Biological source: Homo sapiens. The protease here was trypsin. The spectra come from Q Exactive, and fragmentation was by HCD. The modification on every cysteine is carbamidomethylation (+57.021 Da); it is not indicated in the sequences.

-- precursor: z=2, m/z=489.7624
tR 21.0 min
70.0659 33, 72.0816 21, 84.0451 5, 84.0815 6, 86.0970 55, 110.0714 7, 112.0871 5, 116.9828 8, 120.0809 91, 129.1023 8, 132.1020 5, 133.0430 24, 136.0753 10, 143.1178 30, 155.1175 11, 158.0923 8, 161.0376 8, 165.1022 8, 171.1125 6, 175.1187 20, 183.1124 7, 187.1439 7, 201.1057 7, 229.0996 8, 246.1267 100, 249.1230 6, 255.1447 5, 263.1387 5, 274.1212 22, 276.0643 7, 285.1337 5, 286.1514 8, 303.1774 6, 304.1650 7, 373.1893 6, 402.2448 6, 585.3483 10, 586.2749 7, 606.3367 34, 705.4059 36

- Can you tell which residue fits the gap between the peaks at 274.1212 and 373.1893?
  The gap amounts to 99.0681; the matching residue is valine (V) at residue mass 99.0684.

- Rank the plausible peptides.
  CLVGFVGAR
Match confidence: high

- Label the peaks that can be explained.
  175.1187 y1 +R
303.1774 y3 +GA
402.2448 y4 +V
606.3367 y6 +GF
705.4059 y7 +V
274.1212 b2 +CL
373.1893 b3 +V
158.0923 y1-NH3
286.1514 y3-NH3
133.0430 a1
246.1267 a2
304.1650 int VGF
72.0816 Imm-V
86.0970 Imm-L/I
112.0871 Imm-R-NH3
120.0809 Imm-F